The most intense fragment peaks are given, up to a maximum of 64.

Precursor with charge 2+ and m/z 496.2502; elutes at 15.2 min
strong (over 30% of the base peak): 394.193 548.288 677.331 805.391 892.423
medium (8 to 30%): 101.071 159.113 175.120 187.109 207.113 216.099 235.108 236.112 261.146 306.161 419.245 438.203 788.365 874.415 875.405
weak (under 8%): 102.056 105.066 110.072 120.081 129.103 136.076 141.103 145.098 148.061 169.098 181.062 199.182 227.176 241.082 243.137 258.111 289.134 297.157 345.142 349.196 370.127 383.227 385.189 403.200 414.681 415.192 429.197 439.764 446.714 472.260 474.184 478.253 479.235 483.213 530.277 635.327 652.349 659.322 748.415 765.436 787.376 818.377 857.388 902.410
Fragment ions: 101.071 imm(Q), 102.056 imm(E), 159.113 a2, 169.098 b2-H2O, 175.120 y1, 187.109 b2, 216.099 SQ internal, 243.137 EL internal, 258.111 QE internal, 289.134 y2-NH3, 297.157 b3-H2O, 306.161 y2, 345.142 SQE internal, 394.193 y6-H2O++, 403.200 y6++, 419.245 y3, 438.203 y7-NH3++, 446.714 y7++, 474.184 SQEE internal, 530.277 y4-H2O, 548.288 y4, 659.322 y5-H2O, 677.331 y5, 787.376 y6-H2O, 788.365 y6-NH3, 805.391 y6, 874.415 y7-H2O, 875.405 y7-NH3, 892.423 y7
Peptide matches: {"VSQEELMR": 0.99}
Mass error: +5.5 ppm
Cleavages seen: 7 of 7
From protein: Putative chemotaxis phosphatase, CheZ (Dvul_1621, A0A0H3A8Q2)
Measured neutral mass: 990.486 Da

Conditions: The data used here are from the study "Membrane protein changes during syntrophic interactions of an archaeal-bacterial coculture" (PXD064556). Species in the dataset: Nitratidesulfovibrio vulgaris str. Hildenborough and Methanococcus maripaludis S2. The sample: material: whole cells; medium: CCMA medium, anaerobic, 37 °C; time: stationary phase. The proteins underwent trypsin digestion. MS instrument: Orbitrap Exploris 480 | fragmentation: HCD.